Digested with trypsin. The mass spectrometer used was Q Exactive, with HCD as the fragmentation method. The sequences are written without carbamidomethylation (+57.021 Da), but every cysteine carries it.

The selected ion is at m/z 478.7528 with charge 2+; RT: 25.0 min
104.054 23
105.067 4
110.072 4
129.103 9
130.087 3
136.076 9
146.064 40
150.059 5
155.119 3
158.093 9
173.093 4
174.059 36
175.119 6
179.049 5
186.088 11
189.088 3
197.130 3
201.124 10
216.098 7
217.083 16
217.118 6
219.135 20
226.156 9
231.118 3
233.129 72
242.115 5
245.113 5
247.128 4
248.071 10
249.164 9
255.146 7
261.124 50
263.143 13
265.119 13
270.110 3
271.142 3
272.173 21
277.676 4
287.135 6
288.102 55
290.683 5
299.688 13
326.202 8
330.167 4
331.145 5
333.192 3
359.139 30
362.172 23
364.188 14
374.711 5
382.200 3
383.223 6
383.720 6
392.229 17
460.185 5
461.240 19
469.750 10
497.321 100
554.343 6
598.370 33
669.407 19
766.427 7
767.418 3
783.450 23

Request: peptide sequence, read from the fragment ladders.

From precursor m/z 478.7528 and charge 2+, the neutral mass comes to 955.491 Da.

Stepping through the y ions from the C-terminus, beginning from water plus a proton (19.018):
y1 175.119: +156.101 = R
y2 272.173: +97.054 = P
y4 497.321: +225.148 = a gap that may be K + P (this step gives no order)
y5 598.370: +101.049 = T
y6 669.407: +71.037 = A
y7 783.450: +114.043 = N
Delta mass, final y ion to intact peptide (MH+): 173.05 = M with the terminal +42.01

The b ions, taken from the N-terminus, build up from a proton (1.007):
b1 174.059: +173.052 = M with the terminal +42.01
b2 288.102: +114.043 = N
b3 359.139: +71.037 = A
b4 460.185: +101.046 = T

So far the sequence reads [Acetyl]-MNAT[225.148 Da]PR, with masses in place of the unread parts.

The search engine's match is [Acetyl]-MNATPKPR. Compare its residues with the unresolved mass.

PK accounts for the 225.148 gap (calc. 225.148).
Peptide mass: 955.491 Da (calculated).

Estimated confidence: 0.99
Peaks accounted for:
104.054  imm M
146.064  a_1
158.093  y_1-NH3
173.093  internal-AT
174.059  b_1
175.119  y_1
186.088  internal-NA
226.156  internal-PK
249.164  y_4++
255.146  y_2-NH3
272.173  y_2
287.135  internal-NAT
288.102  b_2
290.683  y_5-H2O++
299.688  y_5++
326.202  y_6-H2O++
331.145  a_3
359.139  b_3
383.223  y_7-H2O++
383.720  y_7-NH3++
392.229  y_7++
460.185  b_4
469.750  precursor-H2O++
497.321  y_4
598.370  y_5
669.407  y_6
766.427  y_7-NH3
783.450  y_7